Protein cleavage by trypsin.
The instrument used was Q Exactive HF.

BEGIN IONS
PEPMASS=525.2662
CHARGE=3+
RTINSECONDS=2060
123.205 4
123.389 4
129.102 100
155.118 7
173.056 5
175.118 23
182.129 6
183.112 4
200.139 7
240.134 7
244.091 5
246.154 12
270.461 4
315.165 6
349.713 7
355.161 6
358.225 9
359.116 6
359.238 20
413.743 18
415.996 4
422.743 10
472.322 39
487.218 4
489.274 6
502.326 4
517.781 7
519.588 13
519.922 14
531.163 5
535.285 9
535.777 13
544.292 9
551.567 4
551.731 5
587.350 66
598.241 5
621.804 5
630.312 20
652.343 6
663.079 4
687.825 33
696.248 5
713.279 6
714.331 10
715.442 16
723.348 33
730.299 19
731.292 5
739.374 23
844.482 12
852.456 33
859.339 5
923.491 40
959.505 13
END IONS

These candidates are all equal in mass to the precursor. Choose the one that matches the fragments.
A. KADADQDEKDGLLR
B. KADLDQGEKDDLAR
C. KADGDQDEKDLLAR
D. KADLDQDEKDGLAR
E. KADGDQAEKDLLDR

C fits best.

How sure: 99%
Fragment matches:
587.350 → y5
472.322 → y4
687.825 → y12++
723.348 → y13++
175.118 → y1
630.312 → y11++
359.238 → y3
730.299 → b7
413.743 → y7-H2O++
715.442 → y6
519.922 → precursor-NH3+++ isotope
519.588 → precursor-NH3+++
535.777 → y9-NH3++
959.505 → y8
246.154 → y2
844.482 → y7
422.743 → y7++
714.331 → y13-H2O++
535.285 → y9-H2O++
544.292 → y9++
358.225 → y6++
349.713 → y6-NH3++
200.139 → b2
315.165 → b3
182.129 → b2-H2O
713.279 → b7-NH3
355.161 → b4-NH3
359.116 → int(DQD)
621.804 → y11-NH3++
173.056 → int(DG)
244.091 → int(DQ)
551.731 → b10++
598.241 → b6-NH3
859.339 → b8
487.218 → b5
183.112 → b2-NH3